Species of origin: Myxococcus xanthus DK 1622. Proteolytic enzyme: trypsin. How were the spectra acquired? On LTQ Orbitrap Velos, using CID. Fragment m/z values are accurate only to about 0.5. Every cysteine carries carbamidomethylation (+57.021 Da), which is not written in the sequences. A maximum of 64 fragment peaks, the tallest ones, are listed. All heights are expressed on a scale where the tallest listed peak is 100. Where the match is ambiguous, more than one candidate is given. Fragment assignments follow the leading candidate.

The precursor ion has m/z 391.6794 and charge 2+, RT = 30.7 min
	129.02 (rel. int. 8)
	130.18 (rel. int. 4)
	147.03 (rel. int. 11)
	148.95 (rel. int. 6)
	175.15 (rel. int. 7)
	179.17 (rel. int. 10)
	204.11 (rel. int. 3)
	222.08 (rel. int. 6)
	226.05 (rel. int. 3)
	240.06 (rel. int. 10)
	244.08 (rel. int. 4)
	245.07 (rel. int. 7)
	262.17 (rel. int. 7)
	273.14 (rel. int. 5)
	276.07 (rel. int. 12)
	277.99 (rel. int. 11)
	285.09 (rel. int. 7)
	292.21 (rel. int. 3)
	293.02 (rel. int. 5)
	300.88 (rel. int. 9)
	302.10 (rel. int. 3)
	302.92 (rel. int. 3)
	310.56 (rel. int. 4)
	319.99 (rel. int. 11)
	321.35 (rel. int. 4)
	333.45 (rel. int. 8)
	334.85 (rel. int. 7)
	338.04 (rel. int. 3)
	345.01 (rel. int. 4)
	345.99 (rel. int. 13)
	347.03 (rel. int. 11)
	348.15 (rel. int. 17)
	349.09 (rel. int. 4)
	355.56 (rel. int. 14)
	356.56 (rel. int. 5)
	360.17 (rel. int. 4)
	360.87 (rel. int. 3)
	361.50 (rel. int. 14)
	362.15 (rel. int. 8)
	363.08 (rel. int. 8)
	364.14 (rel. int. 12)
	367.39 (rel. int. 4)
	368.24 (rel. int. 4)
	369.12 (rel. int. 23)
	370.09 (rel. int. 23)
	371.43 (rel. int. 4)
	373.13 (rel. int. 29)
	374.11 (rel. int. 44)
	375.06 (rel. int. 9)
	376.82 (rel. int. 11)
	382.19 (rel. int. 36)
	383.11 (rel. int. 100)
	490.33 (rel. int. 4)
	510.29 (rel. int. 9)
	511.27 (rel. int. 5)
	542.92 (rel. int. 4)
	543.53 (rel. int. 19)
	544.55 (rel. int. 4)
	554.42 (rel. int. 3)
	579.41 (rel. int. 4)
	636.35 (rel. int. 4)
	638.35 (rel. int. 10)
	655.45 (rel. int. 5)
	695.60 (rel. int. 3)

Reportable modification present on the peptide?
Nope.

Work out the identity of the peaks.
- 129.02: y1-H2O
- 147.03: y1
- 245.07: a3
- 273.14: b3
- 277.99: y2
- 348.15: y6++
- 374.11: b4
- 375.06: b4 isotope
- 383.11: prec-H2O++
- 510.29: y4
- 636.35: b6
- 638.35: y5

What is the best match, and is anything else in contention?
SGQTMMK 99%

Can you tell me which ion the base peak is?
The ion prec-H2O++ accounts for m/z 383.11: the whole peptide after loss of water.

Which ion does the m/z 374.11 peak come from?
m/z 374.11 is b4: the first 4 residues (SGQT), charge 1+.